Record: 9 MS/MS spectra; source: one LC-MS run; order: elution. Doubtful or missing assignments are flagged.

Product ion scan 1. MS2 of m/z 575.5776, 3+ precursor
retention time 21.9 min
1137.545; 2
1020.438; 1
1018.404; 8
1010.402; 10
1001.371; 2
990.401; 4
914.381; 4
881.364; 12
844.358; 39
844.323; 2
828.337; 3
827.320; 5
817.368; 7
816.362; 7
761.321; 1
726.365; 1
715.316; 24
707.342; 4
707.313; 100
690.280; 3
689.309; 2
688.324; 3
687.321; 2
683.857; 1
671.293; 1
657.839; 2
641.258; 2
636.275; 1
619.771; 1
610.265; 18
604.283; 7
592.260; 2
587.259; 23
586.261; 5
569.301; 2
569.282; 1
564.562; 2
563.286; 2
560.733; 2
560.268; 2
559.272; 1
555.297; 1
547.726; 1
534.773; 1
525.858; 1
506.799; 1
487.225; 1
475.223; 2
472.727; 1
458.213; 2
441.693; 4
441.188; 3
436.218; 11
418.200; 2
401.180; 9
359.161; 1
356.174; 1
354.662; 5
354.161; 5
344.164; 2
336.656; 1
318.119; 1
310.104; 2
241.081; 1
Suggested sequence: RDEWQEC(+71.04)PC(+71.04)SSSR, confident
Mods: propionamide on C7 and propionamide on C9
Mass error: +3.9 ppm
Intensity explained: 77%
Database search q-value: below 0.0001
Protein's organism: Homo sapiens
Marked peaks: y6 at 707.31, b6 at 844.36, b5 at 715.32, b4 at 587.26, y5 at 610.27, y7 at 881.36, y4 at 436.22, y8 at 1010.40, b3 at 401.18, b7 at 1018.40, a6 iso1 at 817.37, a6 at 816.36, b6-17 at 827.32, y6^2 at 354.16, y7^2 at 441.19, y6-17 at 690.28, a5 at 687.32, y6-18 at 689.31, y4-18 at 418.20, y9-18^2 at 560.73, y5-18 at 592.26, b7-17 at 1001.37

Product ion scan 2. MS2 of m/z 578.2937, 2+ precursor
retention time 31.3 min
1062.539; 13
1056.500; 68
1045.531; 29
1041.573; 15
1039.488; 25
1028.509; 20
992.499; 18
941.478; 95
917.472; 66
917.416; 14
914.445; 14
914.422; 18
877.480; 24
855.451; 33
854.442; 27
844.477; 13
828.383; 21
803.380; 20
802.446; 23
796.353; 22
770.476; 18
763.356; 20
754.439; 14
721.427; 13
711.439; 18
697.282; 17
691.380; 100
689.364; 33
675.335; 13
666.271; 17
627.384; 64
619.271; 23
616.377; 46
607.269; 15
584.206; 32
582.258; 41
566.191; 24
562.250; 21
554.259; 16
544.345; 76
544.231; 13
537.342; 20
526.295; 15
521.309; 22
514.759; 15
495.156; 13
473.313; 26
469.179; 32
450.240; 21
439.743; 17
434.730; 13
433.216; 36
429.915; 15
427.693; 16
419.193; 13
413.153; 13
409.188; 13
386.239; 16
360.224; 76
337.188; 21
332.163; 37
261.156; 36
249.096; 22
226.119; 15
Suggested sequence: (-17.03)-QHALC(+71.04)VGVM(+15.99)K, fairly confident
Mods: cyclisation to pyroglutamate on the N-terminus, propionamide on C5 and oxidation on M9
Mass error: +13.2 ppm
Intensity explained: 8%
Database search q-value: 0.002
Marked peaks: b4 at 433.22, b2 at 249.10, y4 at 450.24, b7 at 763.36, y4-64 at 386.24, b5 at 607.27

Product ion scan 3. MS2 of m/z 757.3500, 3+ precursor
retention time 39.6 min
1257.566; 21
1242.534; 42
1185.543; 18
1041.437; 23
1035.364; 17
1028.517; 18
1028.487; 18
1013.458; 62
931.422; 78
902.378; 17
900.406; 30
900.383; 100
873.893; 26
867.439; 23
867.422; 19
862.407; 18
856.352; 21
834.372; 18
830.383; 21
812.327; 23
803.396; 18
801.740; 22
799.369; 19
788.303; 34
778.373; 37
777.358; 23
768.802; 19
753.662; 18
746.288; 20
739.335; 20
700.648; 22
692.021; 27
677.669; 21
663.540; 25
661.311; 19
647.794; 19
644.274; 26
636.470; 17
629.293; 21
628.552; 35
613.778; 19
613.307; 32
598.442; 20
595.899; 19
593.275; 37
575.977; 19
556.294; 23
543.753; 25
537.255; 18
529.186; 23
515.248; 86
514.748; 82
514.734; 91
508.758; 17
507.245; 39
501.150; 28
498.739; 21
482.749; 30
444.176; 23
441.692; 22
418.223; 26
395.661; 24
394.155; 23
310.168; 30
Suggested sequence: HMSSSQELLGDGPPGPSSPM(+15.99)SR, fairly confident
Mods: oxidation on M20
Mass error: +7.9 ppm
Intensity explained: 42%
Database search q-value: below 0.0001
Protein's organism: Homo sapiens
Marked peaks: b8 at 900.38, y10^2 iso1 at 515.25, y10^2 at 514.75, y9 at 931.42, b9 at 1013.46, b12 at 1242.53, b9^2 at 507.25, y5 at 593.28, y10-64^2 at 482.75, b18-18^2 at 873.89, b7^2 at 394.16, y9-64 at 867.44, y7 at 777.36, b8-18^2 at 441.69, b17-18^2 at 830.38, y13 at 1257.57, y8 at 834.37, y17-17^2 at 862.41, y10 at 1028.49, b11 at 1185.54

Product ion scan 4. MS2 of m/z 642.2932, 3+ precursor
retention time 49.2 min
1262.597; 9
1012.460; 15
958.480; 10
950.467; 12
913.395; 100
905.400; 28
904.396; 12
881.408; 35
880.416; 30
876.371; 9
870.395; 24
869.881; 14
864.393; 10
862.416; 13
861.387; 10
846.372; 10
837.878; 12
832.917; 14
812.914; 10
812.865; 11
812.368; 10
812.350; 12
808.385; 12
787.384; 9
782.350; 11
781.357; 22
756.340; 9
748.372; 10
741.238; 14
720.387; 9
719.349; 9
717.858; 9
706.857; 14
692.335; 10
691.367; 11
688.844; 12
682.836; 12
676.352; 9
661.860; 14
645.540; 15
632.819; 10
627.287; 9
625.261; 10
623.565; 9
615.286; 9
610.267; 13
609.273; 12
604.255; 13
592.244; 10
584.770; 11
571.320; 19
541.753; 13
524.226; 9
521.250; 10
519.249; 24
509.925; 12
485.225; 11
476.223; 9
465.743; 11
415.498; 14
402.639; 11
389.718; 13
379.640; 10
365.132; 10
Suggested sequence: VSDNMTHLM(+15.99)VDFSQER, tentative / VSDNM(+15.99)THLMVDFSQER, doubtful
The site of the modification is ambiguous.
Protein's organism: Homo sapiens
Marked peaks, taking the likeliest candidate: y15^2 at 913.40, y7 at 880.42, y4 at 519.25, y14^2 at 869.88, y15-18^2 at 904.40, y14-64^2 at 837.88, y13^2 iso1 at 812.87, y13^2 at 812.37

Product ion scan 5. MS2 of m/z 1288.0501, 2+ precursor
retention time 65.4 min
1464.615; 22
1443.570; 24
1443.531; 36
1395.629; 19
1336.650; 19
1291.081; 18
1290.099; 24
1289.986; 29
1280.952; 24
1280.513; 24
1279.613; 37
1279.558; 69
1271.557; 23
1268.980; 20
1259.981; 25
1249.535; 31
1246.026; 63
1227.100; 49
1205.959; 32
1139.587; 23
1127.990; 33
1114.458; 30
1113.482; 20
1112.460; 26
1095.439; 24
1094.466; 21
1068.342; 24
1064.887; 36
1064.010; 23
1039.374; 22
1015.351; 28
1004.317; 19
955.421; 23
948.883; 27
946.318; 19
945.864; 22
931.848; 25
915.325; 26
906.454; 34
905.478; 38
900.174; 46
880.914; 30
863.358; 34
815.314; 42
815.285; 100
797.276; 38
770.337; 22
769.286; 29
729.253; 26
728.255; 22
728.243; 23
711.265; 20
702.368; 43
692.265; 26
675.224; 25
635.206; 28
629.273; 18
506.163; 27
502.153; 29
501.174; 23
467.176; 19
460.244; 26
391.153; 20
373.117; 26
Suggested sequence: SSC(+71.04)SEYSPSIESDPEGFEISPEK, fairly confident
Mods: propionamide on C3
Mass error: -3.8 ppm
Intensity explained: 24%
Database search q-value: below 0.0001
Protein's organism: Homo sapiens
Marked peaks: b7 at 815.29, p-17^2 at 1279.56, y6 at 702.37, b7-18 at 797.28, y8 at 906.45, y16^2 at 880.91, y4 at 460.24, b10 at 1112.46, b13 at 1443.57, b6 at 728.26, b10-18 at 1094.47, internal-SEYS at 467.18

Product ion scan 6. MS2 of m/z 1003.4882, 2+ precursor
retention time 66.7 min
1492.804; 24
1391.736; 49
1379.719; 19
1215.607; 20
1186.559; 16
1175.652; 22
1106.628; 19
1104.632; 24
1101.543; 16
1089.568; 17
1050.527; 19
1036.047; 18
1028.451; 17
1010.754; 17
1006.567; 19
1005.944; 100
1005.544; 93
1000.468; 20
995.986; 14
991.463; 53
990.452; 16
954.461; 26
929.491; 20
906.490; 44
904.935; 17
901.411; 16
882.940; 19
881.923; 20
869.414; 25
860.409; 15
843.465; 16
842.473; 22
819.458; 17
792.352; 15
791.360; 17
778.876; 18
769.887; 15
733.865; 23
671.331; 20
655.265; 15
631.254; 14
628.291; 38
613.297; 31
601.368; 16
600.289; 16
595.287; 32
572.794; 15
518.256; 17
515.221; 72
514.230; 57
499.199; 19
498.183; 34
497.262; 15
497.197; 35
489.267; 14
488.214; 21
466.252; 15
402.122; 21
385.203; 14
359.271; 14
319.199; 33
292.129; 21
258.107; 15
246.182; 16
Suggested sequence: DGDNIIYQASSPDEAALVK, fairly confident
Mods: none
Mass error: -1.1 ppm
Intensity explained: 17%
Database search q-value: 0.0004
Protein's organism: Homo sapiens
Marked peaks: b6 at 628.29, b5-18 at 497.20, b5-17 at 498.18, y8 at 842.47, b4 at 402.12, y12 at 1215.61, y9 at 929.49, b7 at 791.36, y2 at 246.18, b8-18 at 901.41, b9 at 990.45, y3 at 359.27
Probable second peptide in the scan: EQANAVSEAVVSSVNTVATK [z=2] - b2 at 258.11, y3 at 319.20, b6 at 613.30, y8 at 819.46, y9 at 906.49, y11 at 1104.63, y14 at 1391.74

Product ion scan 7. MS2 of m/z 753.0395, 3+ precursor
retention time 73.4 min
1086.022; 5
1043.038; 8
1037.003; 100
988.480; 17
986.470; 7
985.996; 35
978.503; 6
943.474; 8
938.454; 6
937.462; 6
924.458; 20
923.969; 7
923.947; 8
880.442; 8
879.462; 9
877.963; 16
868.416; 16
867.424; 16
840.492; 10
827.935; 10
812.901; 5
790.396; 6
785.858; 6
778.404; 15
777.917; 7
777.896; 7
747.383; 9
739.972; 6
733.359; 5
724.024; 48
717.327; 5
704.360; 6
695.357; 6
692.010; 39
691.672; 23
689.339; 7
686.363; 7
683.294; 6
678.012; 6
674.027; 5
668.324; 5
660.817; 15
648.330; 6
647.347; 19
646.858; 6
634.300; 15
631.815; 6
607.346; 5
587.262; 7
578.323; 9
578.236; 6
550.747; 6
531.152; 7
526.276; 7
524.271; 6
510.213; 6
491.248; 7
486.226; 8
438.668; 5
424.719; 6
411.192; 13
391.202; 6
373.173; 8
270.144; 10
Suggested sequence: SPPELGERPDELGFVMDNVR, fairly confident
Mods: none
Mass error: +5.4 ppm
Intensity explained: 46%
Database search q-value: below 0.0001
Protein's organism: Homo sapiens
Marked peaks: y18^2 at 1037.00, y19^3 at 724.02, y18^3 iso1 at 692.01, y18^3 at 691.67, y17^2 at 988.48, y15^2 at 867.42, b12^2 at 660.82, y5 at 634.30, b4 at 411.19, y7 at 880.44, y4-17 at 486.23, y16^2 at 923.97, b13^2 at 689.34, y8 at 937.46, b5 at 524.27, b8-18^2 at 424.72, y6 at 733.36

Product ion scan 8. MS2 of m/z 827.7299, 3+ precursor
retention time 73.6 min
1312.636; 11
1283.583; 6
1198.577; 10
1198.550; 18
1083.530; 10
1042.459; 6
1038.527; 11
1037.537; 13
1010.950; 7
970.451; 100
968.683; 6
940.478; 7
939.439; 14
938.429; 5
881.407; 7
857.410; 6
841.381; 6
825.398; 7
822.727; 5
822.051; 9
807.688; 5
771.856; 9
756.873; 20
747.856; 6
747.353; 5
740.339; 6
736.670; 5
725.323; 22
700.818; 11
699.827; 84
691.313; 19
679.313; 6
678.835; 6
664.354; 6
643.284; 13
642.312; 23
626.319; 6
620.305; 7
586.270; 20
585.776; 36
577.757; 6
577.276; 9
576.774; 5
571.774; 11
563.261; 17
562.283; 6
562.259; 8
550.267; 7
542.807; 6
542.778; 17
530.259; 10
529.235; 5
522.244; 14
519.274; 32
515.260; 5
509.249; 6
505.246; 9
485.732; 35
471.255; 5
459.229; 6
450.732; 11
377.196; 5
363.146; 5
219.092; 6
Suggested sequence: LPSAHTC(+71.04)FNQLDLPAYESFEK, fairly confident
Mods: propionamide on C7
Mass error: -0.1 ppm
Intensity explained: 43%
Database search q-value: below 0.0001
Protein's organism: Homo sapiens
Marked peaks: y8 at 970.45, b12^2 at 699.83, b10^2 at 585.78, y8^2 at 485.73, b11^2 at 642.31, b12-17^2 at 691.31, y10 at 1198.55, y9 at 1083.53, p-17^3 at 822.05, b13-17^2 at 747.86, b9 at 1042.46, b10-18^2 at 576.77, b13-18^2 at 747.35
Probable second peptide in the scan: LDMVPHLETDMMQGGVYGSGGER [z=3] - b4 at 459.23, y6 at 562.26, y7 at 725.32, y9 at 881.41, y10 at 938.43

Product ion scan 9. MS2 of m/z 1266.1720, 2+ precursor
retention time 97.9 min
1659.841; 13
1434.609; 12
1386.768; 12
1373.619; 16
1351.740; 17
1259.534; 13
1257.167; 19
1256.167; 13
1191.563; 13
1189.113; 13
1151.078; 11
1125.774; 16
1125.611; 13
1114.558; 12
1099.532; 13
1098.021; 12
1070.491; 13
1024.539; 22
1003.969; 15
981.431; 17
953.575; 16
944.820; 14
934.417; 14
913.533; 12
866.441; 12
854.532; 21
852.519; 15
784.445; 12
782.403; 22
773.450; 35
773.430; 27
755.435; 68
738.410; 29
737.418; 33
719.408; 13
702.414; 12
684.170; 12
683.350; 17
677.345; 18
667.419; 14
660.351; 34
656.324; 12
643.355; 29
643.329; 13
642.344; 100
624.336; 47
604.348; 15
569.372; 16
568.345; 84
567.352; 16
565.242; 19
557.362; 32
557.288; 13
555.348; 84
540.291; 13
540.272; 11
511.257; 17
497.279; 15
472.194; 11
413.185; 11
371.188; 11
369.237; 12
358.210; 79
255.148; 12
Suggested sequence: TSVLSTALPYFDLVNQDVPIPNK, fairly confident
Mods: none
Mass error: -1.0 ppm
Intensity explained: 33%
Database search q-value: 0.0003
Protein's organism: Homo sapiens
Marked peaks: b7-18 at 642.34, y5 at 568.35, y3 at 358.21, b8-18 at 755.44, b8 at 773.45, b7 at 660.35, y9 at 1024.54, p-18^2 at 1257.17, y12 at 1351.74, y6 at 667.42

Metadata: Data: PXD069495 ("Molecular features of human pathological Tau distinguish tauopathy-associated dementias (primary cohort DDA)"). In terms of species, the sample is from Homo sapiens. The sample: material: cerebral cortex; clinical group: chronic traumatic encephalopathy; extract: sarkosyl-insoluble fraction. Cleaved with trypsin. Instrument for these spectra: timsTOF Pro.